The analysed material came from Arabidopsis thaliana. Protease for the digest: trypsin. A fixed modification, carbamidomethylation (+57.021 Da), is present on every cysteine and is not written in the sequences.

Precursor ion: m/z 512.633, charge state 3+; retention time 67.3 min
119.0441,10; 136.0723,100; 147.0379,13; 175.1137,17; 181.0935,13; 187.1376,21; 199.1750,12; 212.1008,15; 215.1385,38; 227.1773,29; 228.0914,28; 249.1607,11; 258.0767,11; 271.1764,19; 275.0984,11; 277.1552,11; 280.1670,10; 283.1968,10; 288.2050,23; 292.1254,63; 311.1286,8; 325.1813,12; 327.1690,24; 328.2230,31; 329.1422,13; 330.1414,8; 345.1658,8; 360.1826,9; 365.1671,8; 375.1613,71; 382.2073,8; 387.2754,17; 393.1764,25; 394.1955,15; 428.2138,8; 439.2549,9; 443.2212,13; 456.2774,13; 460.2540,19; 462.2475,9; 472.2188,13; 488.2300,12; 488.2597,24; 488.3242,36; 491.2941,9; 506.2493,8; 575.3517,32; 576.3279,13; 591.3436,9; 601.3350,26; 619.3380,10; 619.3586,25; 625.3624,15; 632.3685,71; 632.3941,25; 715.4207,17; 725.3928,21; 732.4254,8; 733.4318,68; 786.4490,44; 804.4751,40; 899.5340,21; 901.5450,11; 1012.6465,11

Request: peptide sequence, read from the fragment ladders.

The neutral mass of the precursor (m/z 512.633, 3+) is 1534.877 Da.

We read the y series from the C-terminus, starting from water plus a proton (19.018):
y2 288.2050: +269.1872 = perhaps L/I + R (order unknown)
y3 387.2754: +99.0704 = V
y4 488.3242: +101.0488 = T
y5 575.3517: +87.0275 = S
y6 632.3685: +57.0168 = G
y7 733.4318: +101.0633 = T
Subtracting the last y ion from MH+: 802.45 = unidentified residues

b series, N-terminal residue first, counted from a proton (1.007):
b2 292.1254: +291.1181 = perhaps Q + Y (order unknown)
b3 393.1764: +101.0510 = T
b5 619.3380: +226.1616 = possibly L/I + L/I
b6 732.4254: +113.0874 = L/I

The complement of y 733.4318 lies 71.03 from b 732.4254: A

Putting the steps together: [291.1181 Da]T[226.1616 Da]LATGSTV[269.1872 Da]. This is not a full sequence. L is written for L/I.

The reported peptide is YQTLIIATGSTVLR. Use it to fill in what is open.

YQ weighs 291.122, for the gap of 291.1181.
LI weighs 226.168, for the gap of 226.1616.
LR weighs 269.185, for the gap of 269.1872.
Its calculated mass is 1534.872 Da, and the precursor gives 1534.877.

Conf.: 99%
Fragment assignments:
internal-TL	215.1385
internal-LI	227.1773
y2-NH3	271.1764
b2-NH3	275.0984
y2	288.2050
b2	292.1254
internal-TLI	328.2230
b3-H2O	375.1613
y3	387.2754
b3	393.1764
b4-H2O	488.2597
y4	488.3242
y5	575.3517
b5-H2O	601.3350
b5	619.3380
y6	632.3685
y7-H2O	715.4207
b6	732.4254
y7	733.4318
b7-NH3	786.4490
y9-H2O	899.5340